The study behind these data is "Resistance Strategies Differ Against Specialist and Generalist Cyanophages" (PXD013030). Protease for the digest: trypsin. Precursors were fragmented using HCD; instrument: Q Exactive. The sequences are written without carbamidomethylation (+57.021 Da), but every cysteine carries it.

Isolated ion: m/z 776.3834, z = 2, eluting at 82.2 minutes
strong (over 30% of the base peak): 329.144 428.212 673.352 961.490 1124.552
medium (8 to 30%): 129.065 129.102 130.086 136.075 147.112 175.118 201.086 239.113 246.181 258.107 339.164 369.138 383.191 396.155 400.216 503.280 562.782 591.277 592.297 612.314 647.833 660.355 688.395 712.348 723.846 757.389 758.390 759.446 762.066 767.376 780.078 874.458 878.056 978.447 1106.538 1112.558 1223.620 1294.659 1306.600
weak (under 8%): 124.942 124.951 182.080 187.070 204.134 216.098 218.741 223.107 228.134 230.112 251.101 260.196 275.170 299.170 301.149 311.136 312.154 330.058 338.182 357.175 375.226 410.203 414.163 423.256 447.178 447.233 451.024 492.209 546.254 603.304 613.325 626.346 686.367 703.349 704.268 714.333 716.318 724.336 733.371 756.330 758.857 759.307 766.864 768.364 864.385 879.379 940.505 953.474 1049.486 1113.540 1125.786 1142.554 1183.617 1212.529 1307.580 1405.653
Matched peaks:
ion	m/z
y1	147.112
y2	246.181
y3	375.226
y4	503.280
y6	688.395
y8	874.458
y9	961.490
y10	1124.552
y10^2	562.782
y11	1223.620
y11^2	612.314
y12	1294.659
y12^2	647.833
y13^2	712.348
b2	129.065
b3	258.107
b4	329.144
b5	428.212
b6	591.277
b11	1049.486
b14	1405.653
y1-H2O	129.102
y1-NH3	130.086
y10-H2O	1106.538
y11-H2O^2	603.304
y13-H2O^2	703.349
b4-H2O	311.136
b5-H2O	410.203
a3	230.112
a4	301.149
a5	400.216
prec-H2O^2	767.376
int. DA	187.070
int. AE	201.086
int. YS-CO	223.107
int. YS	251.101
int. QEV-H2O	339.164
int. QEV	357.175
Imm-Y	136.075
Peptide: GAEAVYSDAGKQEVK
Chance of being right: 99%
PTMs: none
Theoretical neutral mass: 1550.7577 Da
Intensity explained: 61%
Order not fixed by the main ion series: G1-A2, D8-A9, G10-K11